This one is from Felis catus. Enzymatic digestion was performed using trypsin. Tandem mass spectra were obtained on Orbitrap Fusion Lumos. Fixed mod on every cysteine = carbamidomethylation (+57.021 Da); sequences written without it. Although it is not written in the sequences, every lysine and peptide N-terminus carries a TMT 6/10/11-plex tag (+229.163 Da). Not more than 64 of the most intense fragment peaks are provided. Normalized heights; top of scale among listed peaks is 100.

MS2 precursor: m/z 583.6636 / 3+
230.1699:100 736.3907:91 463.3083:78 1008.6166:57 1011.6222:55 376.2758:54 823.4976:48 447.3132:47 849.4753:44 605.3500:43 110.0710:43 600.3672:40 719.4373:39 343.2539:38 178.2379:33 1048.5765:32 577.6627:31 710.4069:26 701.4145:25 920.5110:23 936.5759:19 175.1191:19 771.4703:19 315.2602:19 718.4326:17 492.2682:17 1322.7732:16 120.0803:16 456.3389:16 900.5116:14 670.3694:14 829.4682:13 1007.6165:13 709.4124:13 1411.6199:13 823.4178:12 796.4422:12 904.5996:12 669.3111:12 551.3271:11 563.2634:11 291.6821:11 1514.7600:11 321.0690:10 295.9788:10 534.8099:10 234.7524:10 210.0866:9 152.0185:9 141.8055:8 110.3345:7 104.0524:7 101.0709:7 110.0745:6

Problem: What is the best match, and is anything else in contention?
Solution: {"DFLMLAQTHSK": 0.99}

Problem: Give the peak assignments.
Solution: [(376.28, "y1"), (463.31, "y2"), (600.37, "y3"), (701.41, "y4"), (829.47, "y5"), (900.51, "y6"), (492.27, "b2"), (605.35, "b3"), (736.39, "b4"), (849.48, "b5"), (920.51, "b6"), (1048.58, "b7"), (291.68, "y3-H2O^2"), (577.66, "precursor-H2O^3"), (101.07, "Imm-Q"), (104.05, "Imm-M"), (110.07, "Imm-H"), (120.08, "Imm-F"), (230.17, "tag ion")]

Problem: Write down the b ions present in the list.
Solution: b2, b3, b4, b5, b6 and b7.

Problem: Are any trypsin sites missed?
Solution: It has none.